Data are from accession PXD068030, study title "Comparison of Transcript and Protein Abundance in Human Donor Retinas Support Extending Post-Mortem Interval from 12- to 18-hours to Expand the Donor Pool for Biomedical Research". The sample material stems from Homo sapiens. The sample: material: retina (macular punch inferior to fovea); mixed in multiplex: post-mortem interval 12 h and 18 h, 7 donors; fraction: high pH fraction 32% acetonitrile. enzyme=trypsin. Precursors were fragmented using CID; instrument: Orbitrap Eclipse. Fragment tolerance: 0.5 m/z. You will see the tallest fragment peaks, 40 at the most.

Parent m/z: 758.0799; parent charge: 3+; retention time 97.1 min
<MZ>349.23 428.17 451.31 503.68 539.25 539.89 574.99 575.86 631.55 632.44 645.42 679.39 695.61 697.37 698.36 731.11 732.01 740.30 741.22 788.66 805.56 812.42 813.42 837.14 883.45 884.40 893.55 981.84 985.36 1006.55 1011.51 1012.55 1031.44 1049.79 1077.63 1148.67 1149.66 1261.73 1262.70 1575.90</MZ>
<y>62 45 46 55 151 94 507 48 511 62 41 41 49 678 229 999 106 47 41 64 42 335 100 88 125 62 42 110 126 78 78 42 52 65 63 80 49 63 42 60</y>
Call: (+304.21)-AALEGFLAALQADPPQAER 0.99
Error: -0.2 ppm; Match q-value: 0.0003; Source protein: Amyloid beta precursor like protein 1 (APLP1, P51693); Position in protein: 390-408; Protein's organism: Homo sapiens; Observed mass: 2271.218 Da
Annotation: b12++ = 731.11 | y6 = 697.37 | b10++ = 631.55 | b9++ = 574.99 | y7 = 812.42 | y6 13C = 698.36 | b8++ = 539.25 | b17++ = 985.36 | y8 = 883.45 | y7 13C = 813.42 | b14++ = 837.14 | b9 = 1148.67 | b7 = 1006.55 | y9 = 1011.51 | b13++ = 788.66 | b8 = 1077.63 | b10 = 1261.73 | y8 13C = 884.40 | y6++ = 349.23 | b13 = 1575.90 | b11++ = 695.61 | b9 13C = 1149.66 | y9 13C = 1012.55 | b6 = 893.55 | b10 13C = 1262.70 | y6-H2O = 679.39